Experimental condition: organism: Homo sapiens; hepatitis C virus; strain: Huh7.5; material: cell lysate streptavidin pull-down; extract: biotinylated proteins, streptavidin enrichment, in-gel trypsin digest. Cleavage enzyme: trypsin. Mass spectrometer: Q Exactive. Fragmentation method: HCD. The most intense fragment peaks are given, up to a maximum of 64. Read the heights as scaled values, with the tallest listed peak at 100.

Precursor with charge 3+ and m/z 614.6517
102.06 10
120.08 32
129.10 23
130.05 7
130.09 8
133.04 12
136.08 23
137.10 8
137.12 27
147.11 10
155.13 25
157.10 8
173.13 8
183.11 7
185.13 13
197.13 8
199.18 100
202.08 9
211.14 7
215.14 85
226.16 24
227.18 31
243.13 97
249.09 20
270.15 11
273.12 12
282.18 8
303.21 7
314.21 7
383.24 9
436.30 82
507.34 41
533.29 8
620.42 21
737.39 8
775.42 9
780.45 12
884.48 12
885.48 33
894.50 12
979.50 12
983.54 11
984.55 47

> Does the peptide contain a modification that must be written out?
Yes, modified as follows: carbamidomethylation on C7, carbamidomethylation on C11 and a heavy SILAC label on K17.

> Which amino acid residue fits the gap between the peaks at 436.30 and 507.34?
The separation is 71.04, consistent with alanine (A) at residue mass 71.04.

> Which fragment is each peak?
imm(C(cam))	133.04
y1-H2O	137.12
y1	155.13
a2	199.18
y2	226.16
b2	227.18
int SNA	273.12
int LAP	282.18
b3	314.21
y4	436.30
y5	507.34
y6	620.42
y7	780.45
y8	894.50

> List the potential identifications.
IISNASC(+57.02)TTNC(+57.02)LAPLAK(+8.01) - confident

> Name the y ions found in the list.
y1, y2, y4, y5, y6, y7 and y8.

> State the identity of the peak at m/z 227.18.
m/z 227.18 is assigned as b2, that is, the first 2 residues (II), charge 1+.